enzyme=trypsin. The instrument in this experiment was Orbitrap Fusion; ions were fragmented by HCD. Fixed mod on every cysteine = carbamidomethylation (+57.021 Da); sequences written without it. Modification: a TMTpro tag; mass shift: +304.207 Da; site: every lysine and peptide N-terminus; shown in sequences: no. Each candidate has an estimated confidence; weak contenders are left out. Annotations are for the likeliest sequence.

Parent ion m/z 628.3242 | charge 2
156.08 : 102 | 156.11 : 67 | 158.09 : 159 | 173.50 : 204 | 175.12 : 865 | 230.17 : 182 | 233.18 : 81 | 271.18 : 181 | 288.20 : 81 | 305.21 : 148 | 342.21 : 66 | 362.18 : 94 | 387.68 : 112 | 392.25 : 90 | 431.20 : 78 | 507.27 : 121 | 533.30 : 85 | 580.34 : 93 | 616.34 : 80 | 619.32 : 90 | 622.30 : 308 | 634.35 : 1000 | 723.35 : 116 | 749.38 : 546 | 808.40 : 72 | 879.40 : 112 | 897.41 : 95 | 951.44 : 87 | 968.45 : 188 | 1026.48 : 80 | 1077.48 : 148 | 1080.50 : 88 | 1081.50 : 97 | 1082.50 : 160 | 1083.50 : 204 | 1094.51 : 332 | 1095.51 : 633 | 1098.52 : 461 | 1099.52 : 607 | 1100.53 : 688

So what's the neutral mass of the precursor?
In daltons, 1254.634, from (m/z − 1.00728) × 2.

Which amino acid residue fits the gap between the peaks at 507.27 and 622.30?
The gap is 115.03, which matches aspartate (D), residue mass 115.03.

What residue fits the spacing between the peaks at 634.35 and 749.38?
Here the gap is 115.03, a match for aspartate (D) with its residue mass of 115.03.

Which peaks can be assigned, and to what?
  634.35 y(6)
  175.12 y(1)
  749.38 y(7)
  622.30 b(3)
  968.45 b(7)
  271.18 y(2)-NH3
  158.09 y(1)-NH3
  305.21 tag ion
  507.27 b(2)
  723.35 b(4)
  879.40 b(6)-H2O
  897.41 b(6)
  392.25 b(1)
  619.32 parent-H2O²⁺
  533.30 y(5)
  288.20 y(2)
  616.34 y(6)-H2O
  342.21 y(3)-NH3

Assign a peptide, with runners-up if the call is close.
SDDTSSALR
Estimated confidence: 0.99
Other contenders: none